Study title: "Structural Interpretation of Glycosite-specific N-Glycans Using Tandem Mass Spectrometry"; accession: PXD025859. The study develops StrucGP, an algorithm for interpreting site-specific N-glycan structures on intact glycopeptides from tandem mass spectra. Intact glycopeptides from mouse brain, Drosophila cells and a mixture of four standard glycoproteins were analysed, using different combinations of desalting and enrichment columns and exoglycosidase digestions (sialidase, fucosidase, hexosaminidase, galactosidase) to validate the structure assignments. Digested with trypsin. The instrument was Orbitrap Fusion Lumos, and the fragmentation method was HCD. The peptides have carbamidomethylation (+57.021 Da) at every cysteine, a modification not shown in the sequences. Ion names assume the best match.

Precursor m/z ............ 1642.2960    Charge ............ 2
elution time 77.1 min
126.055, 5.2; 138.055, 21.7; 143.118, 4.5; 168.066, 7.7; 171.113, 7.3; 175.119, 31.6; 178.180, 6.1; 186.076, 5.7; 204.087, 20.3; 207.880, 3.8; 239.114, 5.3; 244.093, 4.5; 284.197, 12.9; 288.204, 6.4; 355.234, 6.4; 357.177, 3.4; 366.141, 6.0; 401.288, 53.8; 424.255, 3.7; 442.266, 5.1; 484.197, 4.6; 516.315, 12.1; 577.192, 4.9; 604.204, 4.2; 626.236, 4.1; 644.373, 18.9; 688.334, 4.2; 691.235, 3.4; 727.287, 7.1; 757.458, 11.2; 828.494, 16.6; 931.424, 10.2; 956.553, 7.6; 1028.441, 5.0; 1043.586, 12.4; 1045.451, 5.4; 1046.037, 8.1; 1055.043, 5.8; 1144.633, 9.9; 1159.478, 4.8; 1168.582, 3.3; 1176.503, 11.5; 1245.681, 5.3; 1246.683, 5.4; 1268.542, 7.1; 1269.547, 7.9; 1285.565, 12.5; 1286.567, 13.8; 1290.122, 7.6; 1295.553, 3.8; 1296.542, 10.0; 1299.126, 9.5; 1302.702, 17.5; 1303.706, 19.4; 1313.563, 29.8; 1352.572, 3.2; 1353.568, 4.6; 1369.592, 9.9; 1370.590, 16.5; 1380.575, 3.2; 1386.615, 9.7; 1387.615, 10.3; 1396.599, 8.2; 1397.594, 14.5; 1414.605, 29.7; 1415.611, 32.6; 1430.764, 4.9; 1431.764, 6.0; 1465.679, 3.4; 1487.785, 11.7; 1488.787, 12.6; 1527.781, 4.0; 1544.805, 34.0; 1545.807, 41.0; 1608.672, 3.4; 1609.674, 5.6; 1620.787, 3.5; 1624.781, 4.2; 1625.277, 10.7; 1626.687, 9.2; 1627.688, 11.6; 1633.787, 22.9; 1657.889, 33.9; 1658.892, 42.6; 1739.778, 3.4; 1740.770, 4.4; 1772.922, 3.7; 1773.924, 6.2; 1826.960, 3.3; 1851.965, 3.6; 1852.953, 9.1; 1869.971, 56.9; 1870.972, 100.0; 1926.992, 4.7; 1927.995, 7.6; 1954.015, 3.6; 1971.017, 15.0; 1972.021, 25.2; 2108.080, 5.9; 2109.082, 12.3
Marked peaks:
| m/z | ion |
|---|---|
| 175.12 | y1 |
| 288.20 | y2 |
| 401.29 | y3 |
| 516.32 | y4 |
| 644.37 | y5 |
| 757.46 | y6 |
| 828.49 | y7 |
| 956.55 | y8 |
| 1043.59 | y9 |
| 1144.63 | y10 |
| 1245.68 | y11 |
| 1302.70 | y12 |
| 1430.76 | y13 |
| 1487.79 | y14 |
| 1544.81 | y15 |
| 1657.89 | y16 |
| 1772.92 | y17 |
| 1869.97 | y18 |
| 1971.02 | y19 |
| 2108.08 | y20 |
| 171.11 | b2 |
| 284.20 | b3 |
| 355.23 | b4 |
| 442.27 | b5 |
| 688.33 | b7 |
| 931.42 | b9 |
| 1176.50 | b11 |
| 1313.56 | b12 |
| 1414.61 | b13 |
| 1626.69 | b15 |
| 1739.78 | b16 |
| 1527.78 | y15-NH3 |
| 1851.97 | y18-H2O |
| 1852.95 | y18-NH3 |
| 1046.04 | y20-NH3++ |
| 1290.12 | y24-NH3++ |
| 424.26 | b5-H2O |
| 1028.44 | b10-NH3 |
| 1159.48 | b11-NH3 |
| 1295.55 | b12-H2O |
| 1296.54 | b12-NH3 |
| 1396.60 | b13-H2O |
| 1397.59 | b13-NH3 |
| 1608.67 | b15-H2O |
| 1609.67 | b15-NH3 |
| 143.12 | a2 |
| 1285.57 | a12 |
| 1386.62 | a13 |
| 1633.79 | prec-NH3++ |
| 239.11 | int. HT |
| 244.09 | int. NE |
| 357.18 | int. IQD |
| 484.20 | int. NMHT |
| 1246.68 | y11 iso1 |
| 1286.57 | a12 iso1 |
| 1303.71 | y12 iso1 |
| 1387.62 | a13 iso1 |
| 1415.61 | b13 iso1 |
| 1431.76 | y13 iso1 |
| 1488.79 | y14 iso1 |
| 1545.81 | y15 iso1 |
| 1627.69 | b15 iso1 |
| 1658.89 | y16 iso1 |
| 1740.77 | b16 iso1 |
| 1773.92 | y17 iso1 |
| 1870.97 | y18 iso1 |
| 1972.02 | y19 iso1 |
| 2109.08 | y20 iso1 |
Call: AVLASMDNENMHTPDIGGQGTTSQAIQDIIR
Chance of being right: 0.99
PTMs: none | Elemental formula: C135H223N41O50S2 | Theoretical neutral mass: 3282.5609 Da | Precursor error: +5.0 ppm | Share of listed intensity explained: 82% | Bond coverage: 26 of 30 | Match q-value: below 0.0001